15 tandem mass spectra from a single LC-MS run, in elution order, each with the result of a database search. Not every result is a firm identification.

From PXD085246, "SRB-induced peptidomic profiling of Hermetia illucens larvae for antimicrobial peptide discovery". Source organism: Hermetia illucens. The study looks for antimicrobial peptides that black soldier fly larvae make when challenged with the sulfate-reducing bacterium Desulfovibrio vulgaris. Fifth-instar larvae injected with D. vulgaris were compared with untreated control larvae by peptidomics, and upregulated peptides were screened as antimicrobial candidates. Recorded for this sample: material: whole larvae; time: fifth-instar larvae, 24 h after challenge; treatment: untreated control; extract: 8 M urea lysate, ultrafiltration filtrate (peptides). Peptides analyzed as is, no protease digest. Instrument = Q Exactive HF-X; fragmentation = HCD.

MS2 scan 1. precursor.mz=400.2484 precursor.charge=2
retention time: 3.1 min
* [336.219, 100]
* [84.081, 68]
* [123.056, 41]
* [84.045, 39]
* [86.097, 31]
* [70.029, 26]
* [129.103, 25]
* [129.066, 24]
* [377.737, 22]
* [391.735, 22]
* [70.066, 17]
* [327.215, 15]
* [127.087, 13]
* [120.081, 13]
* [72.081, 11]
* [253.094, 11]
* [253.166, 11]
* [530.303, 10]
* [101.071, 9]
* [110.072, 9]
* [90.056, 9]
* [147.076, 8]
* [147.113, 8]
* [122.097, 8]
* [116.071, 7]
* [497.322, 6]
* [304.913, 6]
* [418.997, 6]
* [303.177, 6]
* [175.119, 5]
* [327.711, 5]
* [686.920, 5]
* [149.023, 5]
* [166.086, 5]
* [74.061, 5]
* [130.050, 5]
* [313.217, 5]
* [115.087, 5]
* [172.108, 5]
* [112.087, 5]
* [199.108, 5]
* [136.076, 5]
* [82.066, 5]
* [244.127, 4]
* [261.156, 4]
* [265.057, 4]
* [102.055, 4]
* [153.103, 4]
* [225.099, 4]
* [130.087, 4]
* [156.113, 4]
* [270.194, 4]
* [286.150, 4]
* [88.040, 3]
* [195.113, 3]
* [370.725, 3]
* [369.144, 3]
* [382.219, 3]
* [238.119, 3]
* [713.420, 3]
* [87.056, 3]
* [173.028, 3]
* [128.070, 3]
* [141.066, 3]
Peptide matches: none found

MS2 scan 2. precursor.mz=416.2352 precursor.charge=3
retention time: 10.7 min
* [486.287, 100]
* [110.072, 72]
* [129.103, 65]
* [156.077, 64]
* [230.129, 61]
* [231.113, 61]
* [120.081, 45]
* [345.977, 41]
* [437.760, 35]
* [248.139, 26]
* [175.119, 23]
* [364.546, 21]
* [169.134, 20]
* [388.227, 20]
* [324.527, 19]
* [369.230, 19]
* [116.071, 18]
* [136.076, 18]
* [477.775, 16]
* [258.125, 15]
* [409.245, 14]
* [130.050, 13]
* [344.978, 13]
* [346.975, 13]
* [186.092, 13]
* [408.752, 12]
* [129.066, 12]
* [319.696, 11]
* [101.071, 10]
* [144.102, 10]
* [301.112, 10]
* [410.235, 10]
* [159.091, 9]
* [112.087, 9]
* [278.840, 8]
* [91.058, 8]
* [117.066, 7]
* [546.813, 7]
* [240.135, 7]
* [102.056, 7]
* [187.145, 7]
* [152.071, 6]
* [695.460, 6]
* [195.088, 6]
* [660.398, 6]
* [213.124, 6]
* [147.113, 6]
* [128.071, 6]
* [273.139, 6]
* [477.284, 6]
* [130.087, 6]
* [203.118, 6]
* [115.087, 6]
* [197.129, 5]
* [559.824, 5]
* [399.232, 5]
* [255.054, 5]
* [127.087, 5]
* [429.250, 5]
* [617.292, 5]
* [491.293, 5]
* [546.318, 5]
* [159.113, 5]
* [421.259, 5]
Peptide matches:
1. QFPVGRIHRH: 0.95
Assignments: 486.287 = y8++ | 110.072 = immonium H | 156.077 = y1 | 120.081 = immonium F | 437.760 = y7++ | 248.139 = a2 | 388.227 = y6++ | 324.527 = y8+++ | 477.775 = y8-NH3++ | 258.125 = b2-H2O | 101.071 = a1 | 410.235 = parent-H2O+++ | 112.087 = immonium R-NH3 | 660.398 = int(PVGRIH) | 559.824 = y9++ | 429.250 = y7-NH3++ | 546.318 = b9++

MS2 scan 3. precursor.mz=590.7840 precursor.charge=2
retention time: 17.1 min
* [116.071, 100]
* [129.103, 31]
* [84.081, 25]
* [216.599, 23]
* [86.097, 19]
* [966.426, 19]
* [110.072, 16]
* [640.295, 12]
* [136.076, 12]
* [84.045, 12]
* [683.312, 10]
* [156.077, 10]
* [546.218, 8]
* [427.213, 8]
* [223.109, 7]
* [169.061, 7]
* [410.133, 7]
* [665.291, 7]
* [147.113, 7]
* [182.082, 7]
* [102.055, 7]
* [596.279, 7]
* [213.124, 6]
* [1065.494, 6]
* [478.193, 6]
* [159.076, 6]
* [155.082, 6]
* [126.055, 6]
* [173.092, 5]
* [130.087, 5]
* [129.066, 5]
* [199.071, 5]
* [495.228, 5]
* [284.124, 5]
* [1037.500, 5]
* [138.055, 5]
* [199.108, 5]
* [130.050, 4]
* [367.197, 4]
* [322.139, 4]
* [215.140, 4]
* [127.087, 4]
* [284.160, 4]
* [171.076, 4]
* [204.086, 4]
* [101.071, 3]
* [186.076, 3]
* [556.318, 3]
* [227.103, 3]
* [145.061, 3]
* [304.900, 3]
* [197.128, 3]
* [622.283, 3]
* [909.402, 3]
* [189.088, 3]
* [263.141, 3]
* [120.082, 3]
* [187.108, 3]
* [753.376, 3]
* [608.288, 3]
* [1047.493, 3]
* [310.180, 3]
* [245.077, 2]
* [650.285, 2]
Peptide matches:
1. AGAASHTSPEGVP: 0.98
Assignments: 116.071 = y1 | 966.426 = b11 | 110.072 = immonium H | 84.045 = immonium E-H2O | 683.312 = b8 | 665.291 = b8-H2O | 102.055 = immonium E | 596.279 = b7 | 1065.494 = b12 | 129.066 = b2 | 495.228 = b6 | 284.124 = int(PEG) | 1037.500 = a12 | 215.140 = y2 | 101.071 = a2 | 197.128 = y2-H2O | 909.402 = b10 | 1047.493 = b12-H2O

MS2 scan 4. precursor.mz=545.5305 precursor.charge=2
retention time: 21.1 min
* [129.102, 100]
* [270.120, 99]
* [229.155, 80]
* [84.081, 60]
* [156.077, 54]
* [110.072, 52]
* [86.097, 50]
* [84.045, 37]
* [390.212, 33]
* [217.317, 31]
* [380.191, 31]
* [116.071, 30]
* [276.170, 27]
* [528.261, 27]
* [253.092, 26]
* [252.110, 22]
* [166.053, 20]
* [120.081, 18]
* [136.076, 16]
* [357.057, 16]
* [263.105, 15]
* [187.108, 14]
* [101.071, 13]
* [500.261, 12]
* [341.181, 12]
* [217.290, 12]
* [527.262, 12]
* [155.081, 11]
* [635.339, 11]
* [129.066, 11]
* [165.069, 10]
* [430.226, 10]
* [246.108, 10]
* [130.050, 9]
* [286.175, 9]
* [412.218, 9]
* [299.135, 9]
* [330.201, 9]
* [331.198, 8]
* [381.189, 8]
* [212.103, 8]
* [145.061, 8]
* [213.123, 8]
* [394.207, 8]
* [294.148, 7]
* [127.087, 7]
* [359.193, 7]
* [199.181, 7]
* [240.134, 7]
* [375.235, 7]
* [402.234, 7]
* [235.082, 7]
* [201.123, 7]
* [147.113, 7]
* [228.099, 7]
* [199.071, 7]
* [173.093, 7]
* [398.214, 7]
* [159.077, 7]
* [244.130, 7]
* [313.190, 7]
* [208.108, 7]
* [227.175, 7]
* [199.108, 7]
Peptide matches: no peptide assigned

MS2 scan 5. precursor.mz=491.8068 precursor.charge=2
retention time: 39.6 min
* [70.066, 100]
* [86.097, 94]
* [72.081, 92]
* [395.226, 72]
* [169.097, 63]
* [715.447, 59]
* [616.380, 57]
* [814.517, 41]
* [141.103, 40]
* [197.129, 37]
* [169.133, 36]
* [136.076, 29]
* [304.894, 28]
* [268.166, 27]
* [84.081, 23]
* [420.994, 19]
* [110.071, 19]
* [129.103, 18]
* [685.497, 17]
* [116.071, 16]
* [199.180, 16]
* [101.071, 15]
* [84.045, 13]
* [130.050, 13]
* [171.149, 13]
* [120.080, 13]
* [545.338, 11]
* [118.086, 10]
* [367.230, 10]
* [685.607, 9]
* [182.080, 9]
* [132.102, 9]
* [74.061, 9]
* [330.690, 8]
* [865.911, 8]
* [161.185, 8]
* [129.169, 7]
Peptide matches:
1. APVVAARSVL: 0.95
Assignments: 70.066 = immonium P | 86.097 = immonium L/I | 72.081 = immonium V | 169.097 = b2 | 715.447 = y7 | 616.380 = y6 | 814.517 = y8 | 141.103 = a2 | 197.129 = int(PV) | 169.133 = int(PV-CO) | 268.166 = b3 | 545.338 = y5 | 367.230 = b4 | 132.102 = y1

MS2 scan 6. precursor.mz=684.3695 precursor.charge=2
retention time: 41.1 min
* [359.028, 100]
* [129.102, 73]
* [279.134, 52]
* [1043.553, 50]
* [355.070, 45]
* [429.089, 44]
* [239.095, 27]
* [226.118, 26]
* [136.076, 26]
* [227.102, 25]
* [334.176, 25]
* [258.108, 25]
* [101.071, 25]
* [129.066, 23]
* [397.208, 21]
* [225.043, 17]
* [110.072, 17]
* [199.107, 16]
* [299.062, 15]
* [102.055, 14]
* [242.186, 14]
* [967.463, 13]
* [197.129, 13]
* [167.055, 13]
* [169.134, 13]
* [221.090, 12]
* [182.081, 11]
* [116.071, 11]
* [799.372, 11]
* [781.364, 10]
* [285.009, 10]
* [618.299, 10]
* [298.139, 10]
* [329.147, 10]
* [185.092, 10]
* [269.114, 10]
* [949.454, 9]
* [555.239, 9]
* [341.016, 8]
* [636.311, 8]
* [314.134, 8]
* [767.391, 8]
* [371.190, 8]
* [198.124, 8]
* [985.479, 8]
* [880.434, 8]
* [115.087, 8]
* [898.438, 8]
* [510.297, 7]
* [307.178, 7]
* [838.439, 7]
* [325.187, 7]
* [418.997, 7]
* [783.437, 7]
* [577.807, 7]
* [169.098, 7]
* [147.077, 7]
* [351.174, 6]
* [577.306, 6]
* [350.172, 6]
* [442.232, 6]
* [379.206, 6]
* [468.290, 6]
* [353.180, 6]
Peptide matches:
1. VPQPYTVDRPVP: 0.90
Assignments: 1043.553 = y9 | 136.076 = immonium Y | 101.071 = immonium Q | 197.129 = b2 | 169.134 = a2 | 116.071 = y1 | 307.178 = b3-H2O | 325.187 = b3 | 783.437 = y7 | 577.807 = b10++ isotope | 577.306 = b10++ | 468.290 = y4
Looks chimeric with: EQLQHYVSPEAGAEIKSY [z=3] - 182.081 = y1 | 258.108 = b2 | 269.114 = y2 | 397.208 = y3 | 636.311 = b5 | 767.391 = y7 | 799.372 = b6 | 898.438 = b7 | 985.479 = b8

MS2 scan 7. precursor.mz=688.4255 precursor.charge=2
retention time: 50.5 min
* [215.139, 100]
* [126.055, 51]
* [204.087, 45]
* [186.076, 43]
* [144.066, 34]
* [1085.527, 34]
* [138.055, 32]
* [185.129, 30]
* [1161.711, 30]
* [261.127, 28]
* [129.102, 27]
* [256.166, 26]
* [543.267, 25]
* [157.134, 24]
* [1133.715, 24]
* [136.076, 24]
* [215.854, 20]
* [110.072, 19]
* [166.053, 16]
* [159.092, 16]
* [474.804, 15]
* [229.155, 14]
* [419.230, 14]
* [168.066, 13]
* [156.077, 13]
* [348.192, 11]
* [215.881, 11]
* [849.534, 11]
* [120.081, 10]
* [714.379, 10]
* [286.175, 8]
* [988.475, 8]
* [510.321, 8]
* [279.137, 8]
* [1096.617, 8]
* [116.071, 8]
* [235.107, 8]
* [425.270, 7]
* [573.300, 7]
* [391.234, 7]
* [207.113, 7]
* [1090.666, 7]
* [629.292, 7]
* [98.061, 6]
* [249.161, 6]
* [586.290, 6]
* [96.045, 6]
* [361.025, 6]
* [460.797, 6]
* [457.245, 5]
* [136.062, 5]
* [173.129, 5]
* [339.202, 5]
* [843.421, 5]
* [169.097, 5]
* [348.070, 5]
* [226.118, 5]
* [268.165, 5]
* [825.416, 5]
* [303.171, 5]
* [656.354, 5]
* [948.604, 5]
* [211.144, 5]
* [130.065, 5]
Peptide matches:
1. IVAARAAPVVAAAPV: 0.85
Assignments: 215.139 = y2 | 1161.711 = b13 | 1133.715 = a13 | 474.804 = b10++ | 849.534 = b9 | 286.175 = y3 | 510.321 = b11++ | 425.270 = b9++ | 1090.666 = b12 | 339.202 = y4-H2O | 268.165 = y3-H2O | 948.604 = b10

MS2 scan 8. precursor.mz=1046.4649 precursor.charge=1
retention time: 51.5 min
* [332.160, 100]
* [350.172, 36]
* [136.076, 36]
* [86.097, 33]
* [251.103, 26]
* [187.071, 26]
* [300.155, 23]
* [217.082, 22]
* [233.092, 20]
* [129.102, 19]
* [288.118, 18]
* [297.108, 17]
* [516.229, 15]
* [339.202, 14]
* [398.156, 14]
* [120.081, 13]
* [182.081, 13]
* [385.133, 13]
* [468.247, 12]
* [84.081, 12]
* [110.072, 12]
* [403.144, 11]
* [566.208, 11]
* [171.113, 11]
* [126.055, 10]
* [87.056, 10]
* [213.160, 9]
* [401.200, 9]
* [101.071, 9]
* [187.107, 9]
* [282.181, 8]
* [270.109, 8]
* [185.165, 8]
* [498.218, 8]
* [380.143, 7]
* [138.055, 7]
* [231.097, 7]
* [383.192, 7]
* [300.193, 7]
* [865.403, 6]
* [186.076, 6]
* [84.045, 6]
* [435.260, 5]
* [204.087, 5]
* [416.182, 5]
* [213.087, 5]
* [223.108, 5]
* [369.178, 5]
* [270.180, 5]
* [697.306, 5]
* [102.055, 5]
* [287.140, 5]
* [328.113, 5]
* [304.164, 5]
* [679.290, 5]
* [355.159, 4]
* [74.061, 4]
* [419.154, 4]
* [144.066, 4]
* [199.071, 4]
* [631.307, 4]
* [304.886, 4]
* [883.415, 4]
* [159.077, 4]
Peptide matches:
1. YSVLGETDY: 0.95
Assignments: 350.172 = b3 | 136.076 = immonium Y | 86.097 = immonium L/I | 251.103 = b2 | 300.155 = int(LGE) | 288.118 = int(GET) | 297.108 = y2 | 398.156 = y3 | 182.081 = y1 | 403.144 = int(GETD) | 566.208 = y5-H2O | 401.200 = int(LGET) | 282.181 = int(SVL-H2O) | 270.109 = int(GET-H2O) | 380.143 = y3-H2O | 300.193 = int(SVL) | 865.403 = b8 | 84.045 = immonium E-H2O | 223.108 = a2 | 270.180 = int(VLG) | 697.306 = y6 | 102.055 = immonium E | 679.290 = y6-H2O | 74.061 = immonium T | 631.307 = b6-H2O

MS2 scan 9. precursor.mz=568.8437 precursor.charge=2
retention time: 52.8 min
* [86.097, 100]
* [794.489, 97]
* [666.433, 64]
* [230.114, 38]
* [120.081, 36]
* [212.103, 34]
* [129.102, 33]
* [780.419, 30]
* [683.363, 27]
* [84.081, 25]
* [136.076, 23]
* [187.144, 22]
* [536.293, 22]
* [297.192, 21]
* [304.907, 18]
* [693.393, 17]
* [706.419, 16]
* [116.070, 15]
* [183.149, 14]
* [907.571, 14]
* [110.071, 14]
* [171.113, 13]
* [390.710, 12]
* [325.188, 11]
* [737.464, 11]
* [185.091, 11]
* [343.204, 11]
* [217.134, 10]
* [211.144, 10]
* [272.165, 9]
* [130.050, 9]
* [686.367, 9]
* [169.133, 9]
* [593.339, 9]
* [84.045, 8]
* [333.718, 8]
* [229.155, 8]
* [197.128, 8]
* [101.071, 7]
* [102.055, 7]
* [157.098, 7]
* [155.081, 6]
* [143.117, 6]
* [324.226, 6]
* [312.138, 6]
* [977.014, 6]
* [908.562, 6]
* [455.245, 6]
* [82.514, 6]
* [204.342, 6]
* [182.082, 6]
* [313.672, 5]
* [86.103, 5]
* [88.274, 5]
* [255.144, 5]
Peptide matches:
1. GATIGAPLLAPR: 0.90
Assignments: 86.097 = immonium L/I | 794.489 = b9 | 666.433 = y6 | 230.114 = b3 | 212.103 = b3-H2O | 183.149 = int(PL-CO) | 907.571 = y9 | 171.113 = int(IG) | 325.188 = b4-H2O | 737.464 = y7 | 343.204 = b4 | 211.144 = int(PL) | 333.718 = y6++ | 101.071 = a2 | 143.117 = int(IG-CO) | 255.144 = y2-NH3

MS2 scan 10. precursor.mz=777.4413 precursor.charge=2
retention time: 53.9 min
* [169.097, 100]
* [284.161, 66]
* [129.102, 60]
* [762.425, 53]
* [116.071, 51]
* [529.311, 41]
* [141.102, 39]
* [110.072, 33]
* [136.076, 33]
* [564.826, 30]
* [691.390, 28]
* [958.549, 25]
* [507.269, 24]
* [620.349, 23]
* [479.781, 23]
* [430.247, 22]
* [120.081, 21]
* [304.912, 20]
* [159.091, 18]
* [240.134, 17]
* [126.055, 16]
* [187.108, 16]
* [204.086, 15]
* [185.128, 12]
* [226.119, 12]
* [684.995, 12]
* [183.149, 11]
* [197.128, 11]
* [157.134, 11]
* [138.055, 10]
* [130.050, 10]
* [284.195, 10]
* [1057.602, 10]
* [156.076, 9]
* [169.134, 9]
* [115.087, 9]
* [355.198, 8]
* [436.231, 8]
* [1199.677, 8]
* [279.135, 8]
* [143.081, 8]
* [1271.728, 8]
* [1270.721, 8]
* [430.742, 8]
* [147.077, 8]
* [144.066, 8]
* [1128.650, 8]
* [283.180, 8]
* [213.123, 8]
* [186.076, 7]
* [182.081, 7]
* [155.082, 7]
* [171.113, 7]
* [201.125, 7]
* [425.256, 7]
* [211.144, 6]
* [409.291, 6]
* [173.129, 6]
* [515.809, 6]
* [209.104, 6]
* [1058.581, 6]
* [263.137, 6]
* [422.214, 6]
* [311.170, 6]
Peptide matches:
1. AINHAIAAPVVAAAPAP: 0.99
Assignments: 169.097 = y2-H2O | 284.161 = y3 | 762.425 = b8 | 116.071 = y1 | 529.311 = b11++ | 110.072 = immonium H | 564.826 = b12++ | 691.390 = b7 | 958.549 = b10 | 507.269 = b5 | 620.349 = b6 | 479.781 = b10++ | 430.247 = b9++ | 240.134 = int(AAP) | 187.108 = y2 | 185.128 = b2 | 197.128 = int(PV) | 157.134 = a2 | 1057.602 = b11 | 169.134 = int(PV-CO) | 115.087 = int(AA-CO) | 355.198 = y4 | 436.231 = b4 | 1199.677 = b13 | 143.081 = int(AA) | 1271.728 = b14 isotope | 1270.721 = b14 | 1128.650 = b12 | 171.113 = int(VA) | 209.104 = int(HA) | 311.170 = int(AAAP)

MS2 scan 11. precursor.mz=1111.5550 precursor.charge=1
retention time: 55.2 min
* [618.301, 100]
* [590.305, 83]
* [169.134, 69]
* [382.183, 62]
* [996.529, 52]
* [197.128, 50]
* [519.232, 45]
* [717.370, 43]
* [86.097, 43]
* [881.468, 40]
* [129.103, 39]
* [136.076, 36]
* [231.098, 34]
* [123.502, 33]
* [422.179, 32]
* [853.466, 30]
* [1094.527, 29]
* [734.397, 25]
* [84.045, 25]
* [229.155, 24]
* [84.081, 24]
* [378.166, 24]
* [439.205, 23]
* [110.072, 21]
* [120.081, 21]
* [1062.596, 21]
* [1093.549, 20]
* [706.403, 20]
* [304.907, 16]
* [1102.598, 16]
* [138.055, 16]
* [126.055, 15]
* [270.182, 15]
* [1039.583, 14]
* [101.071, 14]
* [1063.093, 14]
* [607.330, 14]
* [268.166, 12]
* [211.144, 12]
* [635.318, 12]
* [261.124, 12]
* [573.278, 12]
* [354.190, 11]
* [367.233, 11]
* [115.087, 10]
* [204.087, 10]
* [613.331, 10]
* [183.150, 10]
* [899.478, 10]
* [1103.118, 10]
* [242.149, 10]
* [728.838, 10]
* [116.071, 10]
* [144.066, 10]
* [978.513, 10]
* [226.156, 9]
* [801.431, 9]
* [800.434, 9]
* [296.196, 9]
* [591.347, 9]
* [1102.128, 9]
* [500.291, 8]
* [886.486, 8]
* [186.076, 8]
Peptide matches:
1. [Gln->pyro-Glu]-QNRGPVVFPD: 0.98
Assignments: 618.301 = b6-NH3 | 382.183 = b3 | 519.232 = b5-NH3 | 717.370 = b7-NH3 | 881.468 = b8 | 231.098 = y2 | 853.466 = a8 | 1094.527 = parent-NH3 | 734.397 = b7 | 84.045 = a1 | 378.166 = y3 | 439.205 = b4 | 120.081 = immonium F | 1093.549 = parent-H2O | 706.403 = a7 | 101.071 = immonium Q | 607.330 = a6 | 635.318 = b6 | 354.190 = a3 | 978.513 = b9 | 296.196 = int(PVV) | 886.486 = y8

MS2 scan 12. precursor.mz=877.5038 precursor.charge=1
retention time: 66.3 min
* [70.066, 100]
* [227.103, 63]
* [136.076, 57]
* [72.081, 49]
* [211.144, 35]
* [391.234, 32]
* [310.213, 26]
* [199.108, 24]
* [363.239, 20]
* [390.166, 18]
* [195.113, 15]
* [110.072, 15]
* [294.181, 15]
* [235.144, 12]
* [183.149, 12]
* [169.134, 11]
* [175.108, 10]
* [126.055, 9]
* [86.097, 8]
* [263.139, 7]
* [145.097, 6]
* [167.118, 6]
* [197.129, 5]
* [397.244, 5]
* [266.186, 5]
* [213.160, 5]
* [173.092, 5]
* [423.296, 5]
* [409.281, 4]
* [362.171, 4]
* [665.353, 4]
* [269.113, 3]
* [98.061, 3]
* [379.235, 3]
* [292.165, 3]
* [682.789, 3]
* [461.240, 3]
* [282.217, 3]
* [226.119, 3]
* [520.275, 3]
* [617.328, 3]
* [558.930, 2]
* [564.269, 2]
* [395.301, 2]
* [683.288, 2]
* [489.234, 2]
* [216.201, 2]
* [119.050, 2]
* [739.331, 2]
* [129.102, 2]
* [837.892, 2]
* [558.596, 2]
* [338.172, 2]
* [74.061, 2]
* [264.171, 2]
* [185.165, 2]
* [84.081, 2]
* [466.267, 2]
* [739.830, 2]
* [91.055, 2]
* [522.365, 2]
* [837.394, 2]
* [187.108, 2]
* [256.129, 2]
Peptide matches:
1. VLPLVSSY: 0.85
Assignments: 70.066 = immonium P | 136.076 = immonium Y | 72.081 = immonium V | 310.213 = b3 | 86.097 = immonium L/I | 397.244 = int(PLVS) | 213.160 = b2 | 423.296 = b4 | 665.353 = y6 | 269.113 = y2 | 282.217 = a3 | 395.301 = a4 | 185.165 = a2 | 522.365 = b5

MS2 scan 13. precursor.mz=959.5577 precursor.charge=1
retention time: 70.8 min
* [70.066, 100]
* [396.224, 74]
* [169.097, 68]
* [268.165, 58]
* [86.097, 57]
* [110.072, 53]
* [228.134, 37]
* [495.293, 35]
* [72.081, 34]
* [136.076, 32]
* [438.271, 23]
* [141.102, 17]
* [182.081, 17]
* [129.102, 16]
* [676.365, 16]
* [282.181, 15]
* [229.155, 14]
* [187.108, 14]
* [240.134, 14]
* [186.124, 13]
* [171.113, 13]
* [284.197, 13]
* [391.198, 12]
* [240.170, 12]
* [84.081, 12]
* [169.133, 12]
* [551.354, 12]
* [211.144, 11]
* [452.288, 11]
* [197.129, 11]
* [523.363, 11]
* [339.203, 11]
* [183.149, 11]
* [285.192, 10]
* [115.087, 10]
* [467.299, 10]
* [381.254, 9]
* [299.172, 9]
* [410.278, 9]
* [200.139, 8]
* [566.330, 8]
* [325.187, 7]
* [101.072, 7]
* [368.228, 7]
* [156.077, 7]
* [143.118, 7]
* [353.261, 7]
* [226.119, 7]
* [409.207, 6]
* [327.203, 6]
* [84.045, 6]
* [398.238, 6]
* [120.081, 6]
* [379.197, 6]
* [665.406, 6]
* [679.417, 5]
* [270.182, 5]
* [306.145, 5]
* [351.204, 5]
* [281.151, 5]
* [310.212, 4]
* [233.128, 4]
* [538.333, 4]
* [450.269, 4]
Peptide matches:
1. GLLPAVQVY: 0.95
Assignments: 70.066 = immonium P | 396.224 = int(PAVQ) | 268.165 = int(PAV) | 86.097 = immonium L/I | 495.293 = int(PAVQV) | 72.081 = immonium V | 136.076 = immonium Y | 182.081 = y1 | 676.365 = y6 | 282.181 = int(LPA) | 171.113 = b2 | 284.197 = b3 | 391.198 = y3-H2O | 551.354 = b6 | 452.288 = b5 | 523.363 = a6 | 381.254 = b4 | 299.172 = int(AVQ) | 101.072 = immonium Q | 143.118 = a2 | 409.207 = y3 | 327.203 = int(VQV) | 84.045 = immonium Q-NH3 | 398.238 = int(AVQV) | 679.417 = b7 | 281.151 = y2

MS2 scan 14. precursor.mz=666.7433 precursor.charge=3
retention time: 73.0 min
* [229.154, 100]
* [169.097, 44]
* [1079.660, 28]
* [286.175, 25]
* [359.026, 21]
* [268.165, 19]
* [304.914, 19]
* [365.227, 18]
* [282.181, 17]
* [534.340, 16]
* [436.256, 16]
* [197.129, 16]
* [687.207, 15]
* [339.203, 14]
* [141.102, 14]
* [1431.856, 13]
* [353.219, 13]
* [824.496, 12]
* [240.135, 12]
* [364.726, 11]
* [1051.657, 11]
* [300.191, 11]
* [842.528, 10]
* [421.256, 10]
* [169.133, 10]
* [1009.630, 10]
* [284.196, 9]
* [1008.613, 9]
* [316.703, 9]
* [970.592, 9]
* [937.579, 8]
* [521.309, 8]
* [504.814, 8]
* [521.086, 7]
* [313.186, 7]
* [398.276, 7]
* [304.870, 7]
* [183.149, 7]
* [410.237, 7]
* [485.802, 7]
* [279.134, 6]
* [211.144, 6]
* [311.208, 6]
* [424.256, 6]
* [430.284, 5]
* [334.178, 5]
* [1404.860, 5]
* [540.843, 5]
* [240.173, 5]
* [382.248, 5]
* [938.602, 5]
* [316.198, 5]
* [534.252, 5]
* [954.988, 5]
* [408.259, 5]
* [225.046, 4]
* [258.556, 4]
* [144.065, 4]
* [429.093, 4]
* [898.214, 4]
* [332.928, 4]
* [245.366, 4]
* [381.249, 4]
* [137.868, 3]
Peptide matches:
1. APIVRSSIIAAPALAPAVAPL: 0.99
Assignments: 229.154 = y2 | 169.097 = b2 | 1079.660 = b11 | 268.165 = int(PAV) | 282.181 = b3 | 436.256 = int(PAVAP) | 339.203 = int(APAV) | 141.102 = a2 | 1431.856 = b15 | 353.219 = int(IAAP) | 824.496 = b8 | 240.135 = int(AAP) | 1051.657 = a11 | 300.191 = y3 | 1008.613 = b10 | 937.579 = b9 | 521.309 = int(PALAPA) | 504.814 = b10++ | 211.144 = y2-H2O | 381.249 = b4

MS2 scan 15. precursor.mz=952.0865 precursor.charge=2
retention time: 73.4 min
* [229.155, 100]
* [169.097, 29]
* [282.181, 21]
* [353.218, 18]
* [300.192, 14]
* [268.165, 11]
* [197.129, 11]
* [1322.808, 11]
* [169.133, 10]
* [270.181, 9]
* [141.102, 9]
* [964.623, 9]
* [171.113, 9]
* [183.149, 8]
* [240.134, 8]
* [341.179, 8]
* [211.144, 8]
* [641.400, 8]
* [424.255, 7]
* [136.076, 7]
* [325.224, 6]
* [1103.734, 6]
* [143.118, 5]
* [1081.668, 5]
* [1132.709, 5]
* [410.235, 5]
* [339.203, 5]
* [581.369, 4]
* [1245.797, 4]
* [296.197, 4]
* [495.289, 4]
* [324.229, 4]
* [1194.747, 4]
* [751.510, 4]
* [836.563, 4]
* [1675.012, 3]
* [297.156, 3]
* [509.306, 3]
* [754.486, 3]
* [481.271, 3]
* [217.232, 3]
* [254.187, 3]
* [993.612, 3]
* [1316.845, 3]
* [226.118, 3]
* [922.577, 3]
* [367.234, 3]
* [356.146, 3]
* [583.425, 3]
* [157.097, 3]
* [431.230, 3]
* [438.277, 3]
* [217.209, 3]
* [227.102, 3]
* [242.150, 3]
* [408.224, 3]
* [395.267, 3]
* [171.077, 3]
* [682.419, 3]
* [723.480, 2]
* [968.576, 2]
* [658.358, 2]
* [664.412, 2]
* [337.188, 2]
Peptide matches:
1. AVSTPIIKTGIIGAPAIAPL: 0.90
Assignments: 229.155 = y2 | 282.181 = y3-H2O | 353.218 = int(APAI) | 300.192 = y3 | 1322.808 = b14 | 171.113 = b2 | 240.134 = b3-H2O | 341.179 = b4-H2O | 211.144 = y2-H2O | 143.118 = a2 | 1081.668 = b11 | 339.203 = int(IGAP) | 581.369 = y6 | 324.229 = int(PII) | 1194.747 = b12 | 1675.012 = b18 | 297.156 = int(GAPA) | 1316.845 = y14-H2O | 226.118 = int(GAP) | 242.150 = int(IGA) | 395.267 = y4-H2O | 682.419 = b7 | 968.576 = b10 | 664.412 = b7-H2O